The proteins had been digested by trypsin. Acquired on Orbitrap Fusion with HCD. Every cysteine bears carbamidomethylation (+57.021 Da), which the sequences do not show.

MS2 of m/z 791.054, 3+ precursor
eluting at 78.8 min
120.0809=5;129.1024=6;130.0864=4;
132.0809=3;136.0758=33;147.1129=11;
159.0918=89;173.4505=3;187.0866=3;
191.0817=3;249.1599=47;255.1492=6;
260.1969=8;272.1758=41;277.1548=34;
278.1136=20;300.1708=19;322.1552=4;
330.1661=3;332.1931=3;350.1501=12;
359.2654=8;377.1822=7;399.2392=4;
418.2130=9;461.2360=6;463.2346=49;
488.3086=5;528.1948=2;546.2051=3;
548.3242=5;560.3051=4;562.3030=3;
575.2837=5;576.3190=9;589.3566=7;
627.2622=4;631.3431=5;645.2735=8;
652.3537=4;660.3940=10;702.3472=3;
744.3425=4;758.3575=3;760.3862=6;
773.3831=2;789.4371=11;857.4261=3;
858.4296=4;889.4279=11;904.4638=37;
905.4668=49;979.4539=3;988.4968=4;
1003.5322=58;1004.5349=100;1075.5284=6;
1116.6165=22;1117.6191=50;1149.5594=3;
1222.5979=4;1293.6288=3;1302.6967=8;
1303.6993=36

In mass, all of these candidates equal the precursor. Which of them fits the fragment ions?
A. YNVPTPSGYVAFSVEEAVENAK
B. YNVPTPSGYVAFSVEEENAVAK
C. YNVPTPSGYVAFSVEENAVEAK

Option: A; peptide: YNVPTPSGYVAFSVEEAVENAK. Looking at matched b and y ions, we get 16 for A, 13 for B and 13 for C.

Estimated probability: 99%
Identified fragments: immonium F (120.0809) | y1-H2O (129.1024) | y1-NH3 (130.0864) | immonium Y (136.0758) | y1 (147.1129) | b2 (278.1136) | y3 (332.1931) | b3 (377.1822) | y4 (461.2360) | y5 (560.3051) | b5 (575.2837) | y6 (631.3431) | y7 (760.3862) | y8 (889.4279) | b9 (979.4539) | y9 (988.4968) | y10 (1075.5284) | b11 (1149.5594) | y11 (1222.5979) | y12 (1293.6288)
Likely co-fragmented peptide: LYWIVDEATEVIK (2+), giving y2 (260.1969) | b2 (277.1548) | y3 (359.2654) | b3 (463.2346) | y4 (488.3086) | b4 (576.3190) | y5 (589.3566) | y6 (660.3940) | y7 (789.4371) | y8 (904.4638) | y9 (1003.5322) | y10 (1116.6165) | y11 (1302.6967)